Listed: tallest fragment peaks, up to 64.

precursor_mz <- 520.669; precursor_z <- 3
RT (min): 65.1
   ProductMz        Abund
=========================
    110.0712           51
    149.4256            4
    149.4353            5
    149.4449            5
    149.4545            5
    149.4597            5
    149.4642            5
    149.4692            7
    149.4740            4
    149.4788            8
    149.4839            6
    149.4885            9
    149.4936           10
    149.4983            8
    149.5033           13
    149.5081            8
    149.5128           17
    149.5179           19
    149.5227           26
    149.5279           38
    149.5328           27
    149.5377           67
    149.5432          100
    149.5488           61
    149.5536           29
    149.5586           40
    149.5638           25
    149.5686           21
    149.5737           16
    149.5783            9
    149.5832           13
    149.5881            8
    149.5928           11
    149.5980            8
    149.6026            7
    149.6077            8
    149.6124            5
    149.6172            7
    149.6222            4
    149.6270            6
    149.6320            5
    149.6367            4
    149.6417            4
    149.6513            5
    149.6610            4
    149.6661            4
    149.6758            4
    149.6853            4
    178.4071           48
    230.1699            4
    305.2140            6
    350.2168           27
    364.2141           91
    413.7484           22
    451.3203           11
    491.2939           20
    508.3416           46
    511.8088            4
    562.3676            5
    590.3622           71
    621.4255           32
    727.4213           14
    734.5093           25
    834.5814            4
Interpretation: (+304.21)-WVHVLIGK(+304.21) 99%
PTMs: a TMTpro tag on the N-terminus and a TMTpro tag on K8; Elemental formula: C63[13C]14H124N14[15N]4O15; Calculated mass: 1558.9845 Da; Bonds covered: 7 of 7; From protein: N-acylethanolamine-hydrolyzing acid amidase (NAAA, Q02083); Position in protein: 75-82; Observed mass: 1558.985 Da
Interpreted peaks: 364.2141 b3^2, 590.3622 b2, 110.0712 Imm-H, 508.3416 y2, 621.4255 y3, 350.2168 int HVL, 734.5093 y4, 413.7484 b4^2, 491.2939 b1, 727.4213 b3, 451.3203 y1, 305.2140 tag ion, 562.3676 a2

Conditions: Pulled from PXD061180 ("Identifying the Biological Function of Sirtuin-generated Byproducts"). Sample species: Homo sapiens. Conditions of this sample: strain: HCT116; material: cell lysate; extract: soluble fraction after 48-58 °C heat gradient; multiplexed treatments: water control, O-acetyl-ADP-ribose, ADP-ribose, nicotinamide, NAD, AMP (1 mM each). Peptides were generated by digestion with trypsin. Acquired on Orbitrap Fusion Lumos with HCD.